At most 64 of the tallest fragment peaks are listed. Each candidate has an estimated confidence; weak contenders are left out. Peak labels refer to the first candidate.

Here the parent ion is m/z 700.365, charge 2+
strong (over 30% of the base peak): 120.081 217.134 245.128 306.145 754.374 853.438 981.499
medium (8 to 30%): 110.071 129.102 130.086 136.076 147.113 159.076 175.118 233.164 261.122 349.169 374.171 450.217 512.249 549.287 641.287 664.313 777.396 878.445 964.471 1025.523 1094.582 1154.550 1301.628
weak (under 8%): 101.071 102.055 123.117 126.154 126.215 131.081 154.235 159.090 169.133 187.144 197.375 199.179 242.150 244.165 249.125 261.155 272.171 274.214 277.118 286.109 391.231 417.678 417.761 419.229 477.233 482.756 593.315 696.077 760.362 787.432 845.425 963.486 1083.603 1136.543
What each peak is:
* 175.118 = y1 +R
* 512.249 = y4 +SSY
* 641.287 = y5 +E
* 754.374 = y6 +L
* 853.438 = y7 +V
* 981.499 = y8 +Q
* 1094.582 = y9 +I
* 159.076 = b2 +SA
* 306.145 = b3 +F
* 419.229 = b4 +I
* 963.486 = y8-H2O
* 964.471 = y8-NH3
* 131.081 = a2
* 391.231 = a4
* 242.150 = internal IQ
* 101.071 = imm(Q)
* 102.055 = imm(E)
* 120.081 = imm(F)
* 136.076 = imm(Y)
Best candidate: SAFIQVLESSYR
Estimated confidence: 0.99
PTMs: none; Elemental formula: C63H98N16O20; Monoisotopic mass: 1398.7143 Da; Observed mass: 1398.715 Da; Order not fixed by the main ion series: S1-A2, S9-Y11

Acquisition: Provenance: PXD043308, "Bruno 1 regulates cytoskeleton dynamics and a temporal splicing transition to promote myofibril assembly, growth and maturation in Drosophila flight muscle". Sample origin: Drosophila melanogaster. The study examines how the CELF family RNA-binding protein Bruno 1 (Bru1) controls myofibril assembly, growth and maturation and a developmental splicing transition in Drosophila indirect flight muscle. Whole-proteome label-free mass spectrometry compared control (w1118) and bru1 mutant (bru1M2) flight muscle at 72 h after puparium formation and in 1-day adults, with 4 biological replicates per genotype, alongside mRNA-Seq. Experimental condition: material: flight muscle. Peptides were produced with trypsin as the protease. Acquisition: HCD on Q Exactive HF.